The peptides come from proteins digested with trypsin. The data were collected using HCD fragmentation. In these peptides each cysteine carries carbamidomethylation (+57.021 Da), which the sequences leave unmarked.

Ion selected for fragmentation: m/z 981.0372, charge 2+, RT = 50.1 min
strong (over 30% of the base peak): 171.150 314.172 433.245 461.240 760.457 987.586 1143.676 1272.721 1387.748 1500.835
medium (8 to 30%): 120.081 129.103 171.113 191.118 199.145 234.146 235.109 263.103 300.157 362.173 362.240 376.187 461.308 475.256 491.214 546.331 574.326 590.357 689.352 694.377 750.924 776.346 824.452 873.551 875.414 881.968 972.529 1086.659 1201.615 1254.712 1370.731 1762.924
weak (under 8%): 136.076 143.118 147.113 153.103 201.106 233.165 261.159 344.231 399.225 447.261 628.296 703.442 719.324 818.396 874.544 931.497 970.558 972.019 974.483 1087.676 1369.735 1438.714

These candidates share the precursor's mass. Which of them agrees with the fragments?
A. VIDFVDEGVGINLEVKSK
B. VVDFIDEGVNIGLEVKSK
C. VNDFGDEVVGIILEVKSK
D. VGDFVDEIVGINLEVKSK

Choice B, VVDFIDEGVNIGLEVKSK.

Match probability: 99%
Identified fragments:
147.113,y1
234.146,y2
362.240,y3
461.308,y4
590.357,y5
703.442,y6
760.457,y7
873.551,y8
987.586,y9
1086.659,y10
1143.676,y11
1272.721,y12
1387.748,y13
694.377,y13²⁺
1500.835,y14
750.924,y14²⁺
824.452,y15²⁺
1762.924,y16
881.968,y16²⁺
931.497,y17²⁺
199.145,b2
314.172,b3
461.240,b4
574.326,b5
689.352,b6
818.396,b7
875.414,b8
974.483,b9
1201.615,b11
129.103,y1-H2O
344.231,y3-H2O
970.558,y9-NH3
1254.712,y12-H2O
1369.735,y13-H2O
1370.731,y13-NH3
171.150,a2
433.245,a4
546.331,a5
972.529,parent-NH3²⁺
143.118,IG-CO internal
171.113,IG internal
233.165,FI-CO internal
235.109,DF-CO internal
261.159,FI internal
263.103,DF internal
300.157,GLE internal
362.173,VDF internal
376.187,DFI internal
399.225,GLEV internal
475.256,VDFI internal
491.214,DFID internal
120.081,imm(F)